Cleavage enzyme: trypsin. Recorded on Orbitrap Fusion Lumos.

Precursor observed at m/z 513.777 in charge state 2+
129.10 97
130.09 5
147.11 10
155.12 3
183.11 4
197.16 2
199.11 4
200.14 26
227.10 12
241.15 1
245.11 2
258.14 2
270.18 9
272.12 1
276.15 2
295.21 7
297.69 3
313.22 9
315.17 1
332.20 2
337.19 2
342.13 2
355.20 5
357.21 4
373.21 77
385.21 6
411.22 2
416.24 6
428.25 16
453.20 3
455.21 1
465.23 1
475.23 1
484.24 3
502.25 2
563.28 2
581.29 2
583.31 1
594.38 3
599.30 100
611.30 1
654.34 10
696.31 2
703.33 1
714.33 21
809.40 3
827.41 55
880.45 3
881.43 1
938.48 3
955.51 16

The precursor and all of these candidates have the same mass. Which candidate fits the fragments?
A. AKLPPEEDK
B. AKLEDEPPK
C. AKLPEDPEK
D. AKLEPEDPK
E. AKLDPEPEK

E, i.e. AKLDPEPEK. Matched b and y ions per candidate: 7 for A, 7 for B, 10 for C, 7 for D and 12 for E.

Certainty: 99%
Fragment assignments: 599.30: y5 | 129.10: y1-18 | 373.21: y3 | 827.41: y7 | 200.14: b2 | 714.33: y6 | 428.25: b4 | 955.51: y8 | 227.10: int. PE | 654.34: b6 | 147.11: y1 | 313.22: b3 | 295.21: b3-18 | 130.09: y1-17 | 355.20: y3-18 | 183.11: b2-17 | 357.21: int. KLD | 199.11: int. PE-28 | 453.20: int. PEPE | 938.48: y8-17 | 484.24: y4-18 | 809.40: y7-18 | 696.31: y6-18 | 581.29: y5-18 | 502.25: y4 | 276.15: y2 | 258.14: y2-18 | 342.13: int. DPE | 411.22: b4-17 | 455.21: int. LDPE